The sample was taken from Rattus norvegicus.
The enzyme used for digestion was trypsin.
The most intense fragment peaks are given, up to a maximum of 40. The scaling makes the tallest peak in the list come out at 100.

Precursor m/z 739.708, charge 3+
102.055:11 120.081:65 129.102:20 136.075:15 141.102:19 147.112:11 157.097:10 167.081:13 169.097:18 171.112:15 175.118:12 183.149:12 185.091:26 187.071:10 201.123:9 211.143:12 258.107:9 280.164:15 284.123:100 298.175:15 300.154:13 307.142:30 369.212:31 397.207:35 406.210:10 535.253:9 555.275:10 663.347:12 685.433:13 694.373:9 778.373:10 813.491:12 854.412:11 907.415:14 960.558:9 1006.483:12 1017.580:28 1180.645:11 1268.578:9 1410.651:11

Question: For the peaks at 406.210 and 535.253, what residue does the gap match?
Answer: With a residue mass of 129.043, glutamate (E) matches the gap of 129.043.

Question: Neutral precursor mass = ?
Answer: Result 2216.102 Da; calc: (m/z − 1.00728) × 3.

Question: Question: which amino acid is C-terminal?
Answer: Lysine, i.e. K.

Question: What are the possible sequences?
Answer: IPADLPSIAADFVEDKEVC(+57.02)K (confident)

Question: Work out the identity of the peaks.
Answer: 102.06 [imm. E]; 120.08 [imm. F]; 129.10 [y(1)-H2O]; 147.11 [y(1)]; 183.15 [a(2)]; 211.14 [b(2)]; 258.11 [int AAD]; 280.16 [int LPS-H2O]; 284.12 [int PAD]; 298.18 [int LPS]; 300.15 [int ADL]; 307.14 [y(2)]; 369.21 [a(4)]; 397.21 [b(4)]; 406.21 [y(3)]; 535.25 [y(4)]; 555.28 [int PSIAAD]; 663.35 [y(5)]; 694.37 [b(7)]; 778.37 [y(6)]; 854.41 [y(15)²⁺]; 907.42 [y(7)]; 1006.48 [y(8)]; 1268.58 [y(10)]; 1410.65 [y(12)]

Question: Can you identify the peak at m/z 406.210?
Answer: m/z 406.210: y(3), the last 3 residues (VCK), charge 1+.